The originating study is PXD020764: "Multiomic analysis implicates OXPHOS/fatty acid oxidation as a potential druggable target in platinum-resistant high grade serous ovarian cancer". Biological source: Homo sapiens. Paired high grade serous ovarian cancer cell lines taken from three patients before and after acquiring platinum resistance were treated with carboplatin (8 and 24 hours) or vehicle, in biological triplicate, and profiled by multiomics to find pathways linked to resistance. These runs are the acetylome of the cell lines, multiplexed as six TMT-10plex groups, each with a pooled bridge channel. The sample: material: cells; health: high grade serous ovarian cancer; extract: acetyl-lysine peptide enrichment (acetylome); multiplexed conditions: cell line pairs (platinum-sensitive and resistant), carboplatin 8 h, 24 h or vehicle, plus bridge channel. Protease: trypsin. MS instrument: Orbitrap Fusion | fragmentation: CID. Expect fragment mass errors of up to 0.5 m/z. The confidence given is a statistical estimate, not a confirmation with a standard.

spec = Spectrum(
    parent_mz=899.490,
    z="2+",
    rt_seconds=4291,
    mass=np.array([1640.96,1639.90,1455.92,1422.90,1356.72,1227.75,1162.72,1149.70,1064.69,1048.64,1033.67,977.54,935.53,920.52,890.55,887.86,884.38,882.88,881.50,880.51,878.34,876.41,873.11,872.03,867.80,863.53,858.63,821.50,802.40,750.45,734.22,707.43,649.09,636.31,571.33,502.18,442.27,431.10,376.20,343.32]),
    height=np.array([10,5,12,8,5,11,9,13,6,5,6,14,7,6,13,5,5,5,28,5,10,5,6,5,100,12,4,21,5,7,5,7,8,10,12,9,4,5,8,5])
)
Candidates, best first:
1. [TMT6plex]-IVEYEK[Acetyl]EMEK[TMT6plex]	99%
Bond coverage: 8 of 9 | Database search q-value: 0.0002 | From protein: ATP synthase peripheral stalk subunit d, mitochondrial (ATP5PD, O75947) | Organism: Homo sapiens
Explained peaks:
b1 343.32
y1 376.20
b2 442.27
b3 571.33
y3 636.31
b5 863.53
precursor-H2O(2+) 890.55
y5 935.53
b6 1033.67
y6 1064.69
b7 1162.72
y7 1227.75
y8 1356.72
b9 1422.90
y9 1455.92